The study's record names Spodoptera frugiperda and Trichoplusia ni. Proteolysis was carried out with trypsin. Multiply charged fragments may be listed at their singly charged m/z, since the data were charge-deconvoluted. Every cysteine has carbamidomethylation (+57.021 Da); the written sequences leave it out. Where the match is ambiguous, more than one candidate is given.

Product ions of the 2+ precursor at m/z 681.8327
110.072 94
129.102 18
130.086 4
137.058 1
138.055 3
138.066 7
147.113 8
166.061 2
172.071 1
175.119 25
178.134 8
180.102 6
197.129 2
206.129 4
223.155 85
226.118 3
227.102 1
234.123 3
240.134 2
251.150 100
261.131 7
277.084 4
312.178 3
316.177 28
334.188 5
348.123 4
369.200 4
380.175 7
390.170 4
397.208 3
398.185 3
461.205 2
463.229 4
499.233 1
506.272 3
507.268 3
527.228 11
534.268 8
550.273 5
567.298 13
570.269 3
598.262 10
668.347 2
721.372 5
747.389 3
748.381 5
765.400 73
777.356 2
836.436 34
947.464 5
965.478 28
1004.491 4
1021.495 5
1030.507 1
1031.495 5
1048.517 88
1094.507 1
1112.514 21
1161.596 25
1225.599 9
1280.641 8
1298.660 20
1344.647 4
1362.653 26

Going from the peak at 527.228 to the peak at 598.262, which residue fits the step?
Gap of 71.034 observed, consistent with residue mass 71.037 for alanine (A).

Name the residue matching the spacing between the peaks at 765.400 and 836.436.
The gap equals 71.036 and corresponds to alanine (A), which has a residue mass of 71.037.

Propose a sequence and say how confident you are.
{"HLM[+15.9949]EAPTPTGHR": "99%"}

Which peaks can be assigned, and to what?
110.072	Imm-H
175.119	y1
223.155	a2
251.150	b2
277.084	internal M[+15.9949]E
312.178	y2
334.188	b3-CH4SO
348.123	internal M[+15.9949]EA
369.200	y3
380.175	b3-H2O
390.170	internal LM[+15.9949]E
397.208	internal PTPT
398.185	b3
461.205	internal LM[+15.9949]EA
463.229	b4-CH4SO
499.233	a4
527.228	b4
534.268	b5-CH4SO
550.273	y5-NH3
567.298	y5
570.269	a5
598.262	b5
668.347	y6
747.389	y7-H2O
765.400	y7
836.436	y8
947.464	y9-H2O
965.478	y9
1048.517	y10-CH4SO
1094.507	y10-H2O
1112.514	y10
1161.596	y11-CH4SO
1225.599	y11
1362.653	precursor